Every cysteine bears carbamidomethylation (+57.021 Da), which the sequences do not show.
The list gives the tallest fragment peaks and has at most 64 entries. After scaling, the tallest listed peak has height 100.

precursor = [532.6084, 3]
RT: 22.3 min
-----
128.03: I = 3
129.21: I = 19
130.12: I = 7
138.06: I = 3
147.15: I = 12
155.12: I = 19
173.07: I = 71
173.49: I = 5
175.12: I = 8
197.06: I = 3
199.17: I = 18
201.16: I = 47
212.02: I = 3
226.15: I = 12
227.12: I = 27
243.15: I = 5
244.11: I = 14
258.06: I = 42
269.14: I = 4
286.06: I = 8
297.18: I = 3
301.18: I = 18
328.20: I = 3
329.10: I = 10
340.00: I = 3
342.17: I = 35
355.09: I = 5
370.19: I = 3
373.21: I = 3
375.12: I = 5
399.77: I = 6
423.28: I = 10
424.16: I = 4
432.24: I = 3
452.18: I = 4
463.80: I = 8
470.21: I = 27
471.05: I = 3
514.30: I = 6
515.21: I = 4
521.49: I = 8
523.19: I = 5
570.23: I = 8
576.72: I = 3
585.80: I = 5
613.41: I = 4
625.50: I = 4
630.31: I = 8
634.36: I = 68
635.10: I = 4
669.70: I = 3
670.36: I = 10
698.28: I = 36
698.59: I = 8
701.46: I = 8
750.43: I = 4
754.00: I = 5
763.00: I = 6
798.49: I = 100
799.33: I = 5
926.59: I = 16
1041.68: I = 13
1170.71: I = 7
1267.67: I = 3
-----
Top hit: AEGAPEDKPAVRPMK (fairly confident); or AEGAPEDKPAVRMPK (doubtful)
These differ by one swap of neighbours.
Chemical formula: C68H114N20O22S; Precursor error: -6.5 ppm; Intensity explained: 65%; Bond coverage: 11 of 14; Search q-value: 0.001; Residues whose order the peaks leave open: K8-P9, V11-R12, P13-M14
What each peak is under the best match: 129.21: y1-18; 147.15: y1; 173.07: a2; 201.16: b2; 258.06: b3; 301.18: a4; 329.10: b4; 375.12: y3; 423.28: y11^3; 463.80: y8^2; 514.30: y4-17; 521.49: y9^2; 585.80: y10^2; 613.41: y5-17; 630.31: y5; 634.36: y11^2; 670.36: b7; 698.28: y13^2; 701.46: y6; 763.00: y14^2; 798.49: y7 or b8; 926.59: y8; 1041.68: y9; 1170.71: y10; 1267.67: y11

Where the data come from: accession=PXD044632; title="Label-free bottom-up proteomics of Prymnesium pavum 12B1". The sample analysed here came from Prymnesium parvum. The sample: strain: 12B1; material: lyophilized cell pellet; extract: tryptic peptides (urea/SDS lysate). Proteins were proteolysed with trypsin. Instrument = Orbitrap Fusion; fragmentation = HCD. Fragment tolerance: 0.5 m/z.